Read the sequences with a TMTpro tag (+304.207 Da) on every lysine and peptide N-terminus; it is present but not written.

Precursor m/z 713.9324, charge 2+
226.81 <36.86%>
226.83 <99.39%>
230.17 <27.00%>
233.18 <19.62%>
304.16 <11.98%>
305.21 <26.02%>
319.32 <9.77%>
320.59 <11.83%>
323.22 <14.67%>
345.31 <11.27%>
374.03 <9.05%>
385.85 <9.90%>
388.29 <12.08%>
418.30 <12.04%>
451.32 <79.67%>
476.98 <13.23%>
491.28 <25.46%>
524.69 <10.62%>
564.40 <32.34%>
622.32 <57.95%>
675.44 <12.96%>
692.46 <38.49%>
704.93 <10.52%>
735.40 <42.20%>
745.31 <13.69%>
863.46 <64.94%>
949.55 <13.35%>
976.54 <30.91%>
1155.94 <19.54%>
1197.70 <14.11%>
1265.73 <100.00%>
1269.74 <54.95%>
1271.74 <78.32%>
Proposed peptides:
1) GQ(+0.98)MIQLK | 0.98
Calculated monoisotopic mass: 1425.8511 Da
Error: -0.6 ppm
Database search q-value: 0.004
Organism: Bdellovibrio bacteriovorus
Measured neutral mass: 1425.850 Da
Order taken from the database: G1-Q2
Assigned peaks:
  451.32 y1
  863.46 b5
  622.32 b3
  735.40 b4
  692.46 y3
  564.40 y2
  976.54 b6
  305.21 cleaved tag
  491.28 b2
  675.44 y3-NH3
  704.93 parent-H2O++

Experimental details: The protein sample was treated with trypsin for digestion. The instrument in this experiment was Orbitrap Fusion Lumos.